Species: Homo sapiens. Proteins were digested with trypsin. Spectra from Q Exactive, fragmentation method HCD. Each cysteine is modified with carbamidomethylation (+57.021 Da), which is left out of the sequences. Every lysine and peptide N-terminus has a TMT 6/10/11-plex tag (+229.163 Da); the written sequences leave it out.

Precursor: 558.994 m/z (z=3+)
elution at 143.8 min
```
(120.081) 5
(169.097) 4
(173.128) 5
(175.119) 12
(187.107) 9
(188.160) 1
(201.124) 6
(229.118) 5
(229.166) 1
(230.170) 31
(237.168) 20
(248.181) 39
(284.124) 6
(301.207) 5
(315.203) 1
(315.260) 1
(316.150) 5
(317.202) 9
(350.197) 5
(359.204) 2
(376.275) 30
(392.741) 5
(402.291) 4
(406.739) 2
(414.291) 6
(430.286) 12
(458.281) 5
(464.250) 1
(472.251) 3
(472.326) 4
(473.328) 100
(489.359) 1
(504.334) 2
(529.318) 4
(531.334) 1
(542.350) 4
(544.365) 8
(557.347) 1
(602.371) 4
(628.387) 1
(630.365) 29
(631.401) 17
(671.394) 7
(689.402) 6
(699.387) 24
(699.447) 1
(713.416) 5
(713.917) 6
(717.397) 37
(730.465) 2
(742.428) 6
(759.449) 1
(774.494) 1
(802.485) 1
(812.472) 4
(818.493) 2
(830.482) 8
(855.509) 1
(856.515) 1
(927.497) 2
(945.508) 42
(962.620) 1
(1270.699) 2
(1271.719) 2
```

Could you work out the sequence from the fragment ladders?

The precursor, m/z 558.994 with charge state 3+, has neutral mass 1673.960 Da.

y series (read from the C-terminus; start 19.018, water plus a proton):
y1 376.275: +357.257 = K(+229.16)
y2 473.328: +97.053 = P
y3 544.365: +71.037 = A
y4 631.401: +87.036 = S
y5 730.465: +99.064 = V
Step from the final y ion to the whole peptide (MH+): 944.50 = an unassigned stretch

b series, read from the N-terminus, starting from a proton (1.007):
b1 317.202: +316.195 = S with the terminal +229.16
b2 430.286: +113.084 = L/I
b4 630.365: +200.079 = a gap that could be A + E
b5 717.397: +87.032 = S
b6 830.482: +113.085 = L/I
b7 945.508: +115.026 = D

Combined: SL[gap 200.079]SLDVSAPK. These steps give only the mass of each gap. L stands for leucine or isoleucine, which have the same mass.

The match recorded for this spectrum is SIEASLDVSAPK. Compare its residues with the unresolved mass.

Gap 200.079 -> EA (200.080)
Calculated mass 1673.961 Da; observed 1673.960 Da.

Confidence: 99%
Fragment ions: internal-AP = 169.097 | internal-SL-CO = 173.128 | internal-VS = 187.107 | internal-SL = 201.124 | internal-LD = 229.118 | whole tag = 230.170 | y2 2+ = 237.168 | internal-SLD = 316.150 | b1 = 317.202 | y1 = 376.275 | a2 = 402.291 | b2 = 430.286 | y2 = 473.328 | a3 = 531.334 | y3 = 544.365 | a4 = 602.371 | b4 = 630.365 | y4 = 631.401 | a5 = 689.402 | b5-H2O = 699.387 | b5 = 717.397 | y5 = 730.465 | a6 = 802.485 | b6-H2O = 812.472 | b6 = 830.482 | b7-H2O = 927.497 | b7 = 945.508